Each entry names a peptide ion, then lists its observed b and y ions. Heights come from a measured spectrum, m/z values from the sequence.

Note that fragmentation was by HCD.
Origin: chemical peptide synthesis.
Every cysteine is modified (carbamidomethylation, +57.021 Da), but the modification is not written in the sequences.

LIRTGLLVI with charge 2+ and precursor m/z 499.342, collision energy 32
(132.102, 24) "y1",
(227.175, 1) "b2",
(231.170, 12) "y2",
(327.719, 2) "b6++",
(383.277, 2) "b3",
(384.261, 2) "b7++",
(484.324, 1) "b4",
(541.346, 4) "b5",
(654.430, 34) "b6",
(767.514, 100) "b7",
(771.509, 3) "y7",
(866.582, 27) "b8"

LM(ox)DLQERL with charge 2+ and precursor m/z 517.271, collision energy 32
(132.102, 2) "y1",
(261.127, 13) "b2",
(288.203, 8) "y2",
(376.154, 16) "b3",
(417.246, 11) "y3",
(451.724, 2) "b7++",
(460.729, 8) "y7++",
(545.304, 31) "y4",
(658.388, 30) "y5",
(773.415, 100) "y6",
(902.440, 2) "b7",
(920.451, 21) "y7"

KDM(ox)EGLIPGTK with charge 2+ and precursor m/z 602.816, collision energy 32
(147.113, 10) "y1",
(244.129, 5) "b2",
(248.160, 10) "y2",
(305.182, 7) "y3",
(391.165, 2) "b3",
(402.235, 100) "y4",
(515.319, 6) "y5",
(520.207, 2) "b4",
(577.229, 2) "b5",
(685.424, 6) "y7",
(690.313, 9) "b6",
(803.397, 29) "b7",
(814.467, 4) "y8",
(957.471, 2) "b9",
(961.502, 4) "y9",
(1058.519, 3) "b10",
(1076.529, 8) "y10"

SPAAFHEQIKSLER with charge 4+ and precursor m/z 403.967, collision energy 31
(175.119, 24) "y1",
(185.092, 16) "b2",
(209.126, 2) "y3++",
(252.642, 2) "y4++",
(256.129, 3) "b3",
(304.162, 21) "y2",
(316.690, 7) "y5++",
(370.529, 3) "b10+++",
(380.544, 22) "y9+++",
(417.246, 23) "y3",
(429.567, 27) "y10+++",
(453.246, 22) "y11+++",
(476.925, 44) "y12+++",
(501.783, 21) "y8++",
(504.278, 100) "y4",
(509.276, 17) "y13+++",
(570.312, 70) "y9++",
(632.373, 40) "y5",
(643.846, 39) "y10++",
(679.365, 31) "y11++",
(714.883, 22) "y12++",
(745.457, 15) "y6",
(873.515, 14) "y7",
(1002.558, 19) "y8"

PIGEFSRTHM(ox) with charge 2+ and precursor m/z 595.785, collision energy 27
(166.053, 17) "y1",
(211.144, 23) "b2",
(268.166, 7) "b3",
(303.112, 5) "y2",
(397.208, 14) "b4",
(404.160, 2) "y3",
(490.716, 28) "y8++",
(513.262, 18) "b9++",
(544.277, 4) "b5",
(547.258, 25) "y9++",
(560.261, 3) "y4",
(647.293, 12) "y5",
(787.410, 5) "b7",
(794.361, 24) "y6",
(888.457, 4) "b8",
(923.404, 7) "y7",
(980.425, 100) "y8",
(1025.516, 9) "b9",
(1093.510, 14) "y9"

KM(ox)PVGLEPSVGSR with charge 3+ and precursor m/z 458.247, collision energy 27
(175.119, 2) "y1",
(262.151, 1) "y2",
(276.138, 3) "b2",
(301.666, 93) "y6++",
(319.172, 21) "y3",
(321.686, 2) "b6++",
(386.207, 1) "b7++",
(418.241, 17) "y4",
(472.259, 4) "b4",
(505.273, 33) "y5",
(529.280, 34) "b5",
(602.326, 100) "y6",
(642.364, 38) "b6",
(731.368, 3) "y7",
(771.407, 23) "b7"